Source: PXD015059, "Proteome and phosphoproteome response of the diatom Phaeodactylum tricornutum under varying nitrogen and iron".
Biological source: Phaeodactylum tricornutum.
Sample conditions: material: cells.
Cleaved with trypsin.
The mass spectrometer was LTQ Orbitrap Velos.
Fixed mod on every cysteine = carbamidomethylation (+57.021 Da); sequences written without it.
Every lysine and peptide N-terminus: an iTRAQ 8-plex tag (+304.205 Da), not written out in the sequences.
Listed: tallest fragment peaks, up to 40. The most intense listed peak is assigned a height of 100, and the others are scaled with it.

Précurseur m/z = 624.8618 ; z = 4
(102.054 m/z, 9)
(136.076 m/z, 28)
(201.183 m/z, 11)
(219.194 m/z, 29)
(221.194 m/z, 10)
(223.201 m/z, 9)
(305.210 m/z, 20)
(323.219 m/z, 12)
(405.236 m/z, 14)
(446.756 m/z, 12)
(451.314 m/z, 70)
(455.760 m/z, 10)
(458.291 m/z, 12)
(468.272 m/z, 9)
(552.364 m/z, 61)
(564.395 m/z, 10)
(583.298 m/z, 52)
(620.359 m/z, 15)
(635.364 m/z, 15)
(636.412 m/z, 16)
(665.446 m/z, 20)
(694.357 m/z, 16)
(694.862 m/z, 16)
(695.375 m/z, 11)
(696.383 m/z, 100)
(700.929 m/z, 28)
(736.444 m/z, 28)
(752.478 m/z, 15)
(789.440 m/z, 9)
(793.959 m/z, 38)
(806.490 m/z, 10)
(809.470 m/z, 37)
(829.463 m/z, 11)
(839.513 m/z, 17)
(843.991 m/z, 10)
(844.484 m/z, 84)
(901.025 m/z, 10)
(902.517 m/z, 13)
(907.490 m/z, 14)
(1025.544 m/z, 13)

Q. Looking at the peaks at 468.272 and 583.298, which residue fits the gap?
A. The gap is 115.026, which matches aspartate (D), residue mass 115.027.

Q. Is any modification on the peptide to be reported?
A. No, none to report.

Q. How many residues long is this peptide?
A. Residue count: 14.

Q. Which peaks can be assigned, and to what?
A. 102.054 -> immonium E, 136.076 -> immonium Y, 305.210 -> intact tag, 451.314 -> y1, 468.272 -> b1, 552.364 -> y2, 583.298 -> b2, 620.359 -> parent-H2O++++, 636.412 -> y6++, 665.446 -> y3, 696.383 -> b3, 700.929 -> y7++, 736.444 -> y8++, 752.478 -> y4, 793.959 -> y9++, 809.470 -> b4, 829.463 -> b9++, 839.513 -> y5, 844.484 -> y10++, 901.025 -> y11++, 907.490 -> b11-H2O++, 1025.544 -> b6

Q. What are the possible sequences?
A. YDLLTDAEKSSLTK
Estimated confidence: 99%
Other possibilities: -

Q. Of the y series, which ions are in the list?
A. y1, y2, y3, y4, y5, y6, y7, y8, y9, y10 and y11.

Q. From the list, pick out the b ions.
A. b1, b2, b3, b4, b6 and b9.

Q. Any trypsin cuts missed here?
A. Yes, 1; the enzyme did not cut after K9.